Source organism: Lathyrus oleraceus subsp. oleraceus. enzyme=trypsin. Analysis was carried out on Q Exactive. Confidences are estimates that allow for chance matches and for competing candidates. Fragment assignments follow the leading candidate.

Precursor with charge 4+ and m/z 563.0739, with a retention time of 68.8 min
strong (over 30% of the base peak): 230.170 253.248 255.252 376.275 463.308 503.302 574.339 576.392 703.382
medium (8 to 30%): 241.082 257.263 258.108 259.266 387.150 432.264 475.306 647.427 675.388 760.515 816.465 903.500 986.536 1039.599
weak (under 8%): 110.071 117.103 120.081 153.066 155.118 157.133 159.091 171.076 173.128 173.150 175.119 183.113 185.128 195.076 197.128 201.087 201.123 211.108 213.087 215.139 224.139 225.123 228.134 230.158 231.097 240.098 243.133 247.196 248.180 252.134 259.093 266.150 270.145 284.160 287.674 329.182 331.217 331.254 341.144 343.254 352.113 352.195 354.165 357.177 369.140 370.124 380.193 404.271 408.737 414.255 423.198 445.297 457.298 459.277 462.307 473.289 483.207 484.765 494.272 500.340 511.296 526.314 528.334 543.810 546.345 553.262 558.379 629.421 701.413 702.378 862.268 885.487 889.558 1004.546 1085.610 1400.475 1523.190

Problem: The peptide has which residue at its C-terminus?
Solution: Lysine, i.e. K.

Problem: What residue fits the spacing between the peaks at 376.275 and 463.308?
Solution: The difference is 87.033, which corresponds to serine (S), residue mass 87.032.

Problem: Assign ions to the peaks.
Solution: 703.382 is b5; 463.308 is y2; 574.339 is b4; 230.170 is whole tag; 503.302 is b3; 576.392 is y3; 376.275 is y1; 816.465 is b6; 647.427 is y4; 986.536 is b8-H2O; 241.082 is internal EE-H2O; 675.388 is a5; 258.108 is internal QE; 432.264 is b2; 760.515 is y5; 387.150 is internal QEE; 903.500 is b7; 475.306 is a3; 885.487 is b7-H2O; 157.133 is internal LA-CO; 173.128 is internal LS-CO; 1085.610 is b9-H2O; 259.093 is internal EE; 331.217 is b1; 369.140 is internal QEE-H2O; 1004.546 is b8; 228.134 is internal VQ; 546.345 is a4; 240.098 is internal QE-H2O; 414.255 is b2-H2O; 558.379 is y3-H2O; 201.123 is internal LS; 185.128 is internal LA; 183.113 is internal LS-H2O; 889.558 is y6; 243.133 is internal EL; 445.297 is y2-H2O; 201.087 is internal AE; 357.177 is internal VQE; 629.421 is y4-H2O; 329.182 is internal TVQ; 404.271 is a2; 215.139 is internal EL-CO; 231.097 is internal EE-CO; 225.123 is internal EL-H2O

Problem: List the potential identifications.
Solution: [+229.1629]-TTAAELSTVQEELALSK[+229.1629]
Conf.: confident
Close rivals: n/a